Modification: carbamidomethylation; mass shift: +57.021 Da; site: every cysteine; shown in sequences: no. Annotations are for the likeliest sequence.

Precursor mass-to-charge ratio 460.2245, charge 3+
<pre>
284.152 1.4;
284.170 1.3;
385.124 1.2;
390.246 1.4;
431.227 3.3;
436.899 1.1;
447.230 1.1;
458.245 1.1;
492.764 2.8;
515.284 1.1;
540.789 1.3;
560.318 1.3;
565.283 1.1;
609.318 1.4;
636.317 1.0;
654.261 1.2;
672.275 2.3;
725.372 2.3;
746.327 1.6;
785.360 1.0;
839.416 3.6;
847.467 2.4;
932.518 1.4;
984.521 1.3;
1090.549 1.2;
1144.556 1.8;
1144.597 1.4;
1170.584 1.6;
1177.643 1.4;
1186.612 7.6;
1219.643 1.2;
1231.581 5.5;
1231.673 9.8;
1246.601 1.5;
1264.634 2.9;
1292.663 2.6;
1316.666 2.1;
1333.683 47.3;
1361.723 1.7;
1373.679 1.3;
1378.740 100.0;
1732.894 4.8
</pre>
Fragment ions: 284.170 is y2 +HK; 447.230 is y3 +Y; 560.318 is y4 +I; 847.467 is y7 +SSL; 984.521 is y8 +H; 492.764 is y8^2; 1144.556 is y9 +C; 1231.581 is y10 +S
Peptide call: FSCHSSLIYHK
Chance of being right: 90%
Formula: C62H91N17O17S
Error: +1.2 ppm
Intensity explained: 7%
Taxon: Mus musculus
Precursor neutral mass: 1377.652 Da
Cleavage: one end was not made by the enzyme
Order not shown by the fragments: S5-L7, H10-K11

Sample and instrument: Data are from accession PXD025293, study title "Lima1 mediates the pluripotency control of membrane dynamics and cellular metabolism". Taxon: Mus musculus. Proteolytic enzyme: trypsin. Measured on timsTOF Pro. Processing: isotope clusters collapsed and converted to charge 1; other peaks left as measured.